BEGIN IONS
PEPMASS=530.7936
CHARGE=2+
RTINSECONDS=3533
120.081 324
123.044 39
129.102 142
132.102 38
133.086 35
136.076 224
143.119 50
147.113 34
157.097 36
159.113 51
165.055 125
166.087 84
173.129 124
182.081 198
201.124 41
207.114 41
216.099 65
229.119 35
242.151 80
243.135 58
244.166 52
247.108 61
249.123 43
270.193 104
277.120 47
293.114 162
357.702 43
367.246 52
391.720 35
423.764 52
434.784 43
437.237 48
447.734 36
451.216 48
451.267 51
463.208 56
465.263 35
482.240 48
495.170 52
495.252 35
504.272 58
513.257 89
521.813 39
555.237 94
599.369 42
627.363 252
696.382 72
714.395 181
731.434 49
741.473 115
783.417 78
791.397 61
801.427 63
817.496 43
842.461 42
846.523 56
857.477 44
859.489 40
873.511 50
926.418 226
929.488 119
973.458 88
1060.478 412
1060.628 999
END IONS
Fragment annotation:
mz,ion
132.102,y1
791.397,y7
270.193,b2
367.246,b3
627.363,b5
714.395,b6
357.702,b6²⁺
801.427,b7
929.488,b8
242.151,y2-H2O
243.135,y2-NH3
696.382,b6-H2O
783.417,b7-H2O
599.369,a5
136.076,imm(Y)
Candidates, best first:
* RLPPYSSQL - 0.99
Modified residues: none
Chemical formula: C48H77N13O14
Calculated monoisotopic mass: 1059.5713 Da
Mass error: +1.3 ppm
Backbone bonds with an ion: 6 of 8
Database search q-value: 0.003
Source protein: Probable E3 ubiquitin-protein ligase HERC1 (HERC1, Q15751)
Species: Homo sapiens
Neutral mass: 1059.573 Da
Residues the ladder does not order: R1-L2, P4-Y5

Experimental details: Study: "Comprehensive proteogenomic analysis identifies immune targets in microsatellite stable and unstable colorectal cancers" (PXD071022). The origin of the sample is Homo sapiens. Sample details: material: primary tumor tissue (colon); clinical group: colorectal adenocarcinoma; extract: HLA class I peptides (W6/32 immunoprecipitation). The spectra come from peptides that were not subjected to protease digestion. The spectra were recorded on Orbitrap Ascend.